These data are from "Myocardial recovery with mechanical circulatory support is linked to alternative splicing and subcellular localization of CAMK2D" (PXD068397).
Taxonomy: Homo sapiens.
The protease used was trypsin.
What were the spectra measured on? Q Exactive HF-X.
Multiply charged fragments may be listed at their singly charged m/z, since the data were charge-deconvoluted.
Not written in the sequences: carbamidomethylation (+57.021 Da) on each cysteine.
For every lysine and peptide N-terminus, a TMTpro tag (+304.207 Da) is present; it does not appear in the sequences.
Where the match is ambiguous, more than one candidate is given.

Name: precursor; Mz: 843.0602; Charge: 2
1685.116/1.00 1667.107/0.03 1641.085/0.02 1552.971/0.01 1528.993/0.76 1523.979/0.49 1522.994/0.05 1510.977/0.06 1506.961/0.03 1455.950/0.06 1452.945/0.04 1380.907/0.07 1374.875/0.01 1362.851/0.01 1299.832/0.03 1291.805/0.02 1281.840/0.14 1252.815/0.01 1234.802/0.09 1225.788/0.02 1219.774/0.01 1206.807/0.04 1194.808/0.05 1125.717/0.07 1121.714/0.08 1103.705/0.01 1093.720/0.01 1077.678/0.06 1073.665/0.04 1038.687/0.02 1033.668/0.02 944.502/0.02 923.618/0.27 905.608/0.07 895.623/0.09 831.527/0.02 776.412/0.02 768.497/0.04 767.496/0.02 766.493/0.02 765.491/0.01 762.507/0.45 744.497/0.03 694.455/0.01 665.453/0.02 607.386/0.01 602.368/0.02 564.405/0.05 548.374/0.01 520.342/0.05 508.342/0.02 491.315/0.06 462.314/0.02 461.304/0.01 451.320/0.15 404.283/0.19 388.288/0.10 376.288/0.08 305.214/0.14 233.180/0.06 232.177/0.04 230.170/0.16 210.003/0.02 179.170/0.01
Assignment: VSKPTLK (near certain)
Mods: only the fixed ones
Chemical formula: C59[13C]21H140N12[15N]6O19
Theoretical neutral mass: 1684.1069 Da
Precursor mass error: -0.6 ppm
Cleavages seen: 6 of 6
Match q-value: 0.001
Source protein: Acetyl-CoA acetyltransferase, mitochondrial (ACAT1, P24752)
Measured neutral mass: 1684.106 Da
Cleavage: one end was not made by the enzyme
Fragment matches: p (1685.116) | y4 (762.507) | b3 (923.618) | b1 (404.283) | y1 (451.320) | y6 (1281.840) | tag ion (305.214) | a3 (895.623) | b6 (1234.802) | b5 (1121.714) | a1 (376.288) | b3-H2O (905.608) | b2 (491.315) | y5 (1194.808) | y2 (564.405) | a6 (1206.807) | y4-H2O (744.497) | y3 (665.453) | b5-H2O (1103.705) | a5 (1093.720)